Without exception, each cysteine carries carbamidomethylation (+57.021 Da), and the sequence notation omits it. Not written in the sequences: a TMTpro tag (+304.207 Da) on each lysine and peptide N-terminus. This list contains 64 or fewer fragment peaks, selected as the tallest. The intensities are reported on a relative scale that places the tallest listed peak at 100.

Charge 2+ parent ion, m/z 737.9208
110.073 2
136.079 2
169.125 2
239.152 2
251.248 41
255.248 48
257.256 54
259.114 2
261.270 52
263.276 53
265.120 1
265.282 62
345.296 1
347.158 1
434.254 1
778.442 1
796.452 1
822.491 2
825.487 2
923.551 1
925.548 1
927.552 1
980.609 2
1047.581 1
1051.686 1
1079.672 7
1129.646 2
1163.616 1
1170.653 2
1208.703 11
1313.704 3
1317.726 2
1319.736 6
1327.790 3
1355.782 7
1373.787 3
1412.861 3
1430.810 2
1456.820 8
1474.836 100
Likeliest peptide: ENKVEFT
Confidence: highly likely
Alternatives: n/a
PTMs: only the fixed ones
Calculated monoisotopic mass: 1473.8324 Da
Share of listed intensity explained: 27%
Cleavages seen: 6 of 6
Measured neutral mass: 1473.827 Da
Order not fixed by the main ion series: none
Fragment annotation: 434.254 -> b1+ | 927.552 -> y5+ | 980.609 -> b3+ | 1079.672 -> b4+ | 1208.703 -> b5+ | 1327.790 -> a6+ | 1355.782 -> b6+ | 1474.836 -> precursor+

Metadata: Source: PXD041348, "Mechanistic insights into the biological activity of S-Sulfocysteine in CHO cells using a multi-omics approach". The sample originates from Cricetulus griseus. Sample details: run type: fraction series; strain: CHO-K1 GS; material: cells; extract: tryptic peptides, high pH reversed-phase fraction; fraction: fraction 2. The digest was prepared with trypsin. Acquisition was done on timsTOF Pro.